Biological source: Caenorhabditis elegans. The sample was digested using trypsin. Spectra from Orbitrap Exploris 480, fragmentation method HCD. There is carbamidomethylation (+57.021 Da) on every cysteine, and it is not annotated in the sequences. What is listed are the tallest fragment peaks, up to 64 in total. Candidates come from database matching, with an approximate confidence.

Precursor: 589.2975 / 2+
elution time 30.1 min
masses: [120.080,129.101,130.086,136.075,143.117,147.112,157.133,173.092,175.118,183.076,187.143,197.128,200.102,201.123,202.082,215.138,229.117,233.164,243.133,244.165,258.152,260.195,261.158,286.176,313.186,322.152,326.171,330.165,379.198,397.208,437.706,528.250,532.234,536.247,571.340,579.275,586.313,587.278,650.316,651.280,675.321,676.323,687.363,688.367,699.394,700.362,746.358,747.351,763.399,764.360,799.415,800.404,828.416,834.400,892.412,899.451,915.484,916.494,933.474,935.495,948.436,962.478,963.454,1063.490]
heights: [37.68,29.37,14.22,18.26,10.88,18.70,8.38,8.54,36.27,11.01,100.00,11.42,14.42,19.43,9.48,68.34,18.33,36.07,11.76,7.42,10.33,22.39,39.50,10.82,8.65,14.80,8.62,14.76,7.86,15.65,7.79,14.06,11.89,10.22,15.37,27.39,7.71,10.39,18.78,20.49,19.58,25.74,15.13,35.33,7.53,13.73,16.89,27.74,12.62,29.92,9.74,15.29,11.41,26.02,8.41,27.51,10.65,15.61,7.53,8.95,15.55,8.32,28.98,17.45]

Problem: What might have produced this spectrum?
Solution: TLAQLDVDM[+15.9949]R
Assignment confidence: secure, 99%

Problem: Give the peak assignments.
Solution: y1 = 175.118, y2 = 322.152, y4 = 536.247, y5 = 651.280, y6 = 764.360, y7 = 892.412, y8 = 963.454, b2 = 215.138, b3 = 286.176, y5-CH4SO = 587.278, y6-CH4SO = 700.362, y7-CH4SO = 828.416, y7-H2O^2+ = 437.706, y8-CH4SO = 899.451, b2-H2O = 197.128, b4-NH3 = 397.208, a2 = 187.143, int(LAQ) = 313.186

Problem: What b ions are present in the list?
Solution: b2 and b3.

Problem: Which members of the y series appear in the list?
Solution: y1, y2, y4, y5, y6, y7 and y8.

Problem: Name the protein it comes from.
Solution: Spindle and Kinetochore-Associated protein homolog (ska-3, Q9BI86), residues 39 to 48.